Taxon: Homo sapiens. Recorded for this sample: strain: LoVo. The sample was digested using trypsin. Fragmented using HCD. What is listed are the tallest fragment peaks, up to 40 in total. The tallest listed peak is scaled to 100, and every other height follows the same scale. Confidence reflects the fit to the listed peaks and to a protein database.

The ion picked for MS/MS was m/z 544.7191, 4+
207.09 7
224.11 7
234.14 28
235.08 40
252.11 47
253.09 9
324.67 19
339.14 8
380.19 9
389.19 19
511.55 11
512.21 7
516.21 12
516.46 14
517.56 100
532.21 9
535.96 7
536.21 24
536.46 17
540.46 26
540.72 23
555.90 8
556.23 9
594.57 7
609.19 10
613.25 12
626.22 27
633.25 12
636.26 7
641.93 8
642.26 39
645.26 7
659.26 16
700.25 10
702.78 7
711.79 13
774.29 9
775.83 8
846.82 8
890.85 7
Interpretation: NHSGN(deam)DERDEEDEERESK
Confidence: very likely, 90%
Chemical formula: C82H126N28O42
Monoisotopic mass: 2174.8584 Da
Error: -5.1 ppm
Source protein: PHD finger protein 6 (PHF6, Q8IWS0)
Residues: 328-345
Organism: Homo sapiens
Ions assigned: 517.56 [y12+++], 252.11 [b2], 235.08 [b2-NH3], 642.26 [y16+++], 234.14 [y2], 626.22 [b6], 540.46 [precursor-NH3++++], 540.72 [precursor-NH3++++ isotope], 389.19 [y6++], 324.67 [y5++], 516.46 [y17++++ isotope], 613.25 [y15+++], 516.21 [y17++++], 609.19 [b6-NH3], 700.25 [b12++], 556.23 [y13+++ isotope], 380.19 [y6-H2O++], 339.14 [b3], 555.90 [y13+++], 775.83 [y12++], 890.85 [y14++], 224.11 [a2]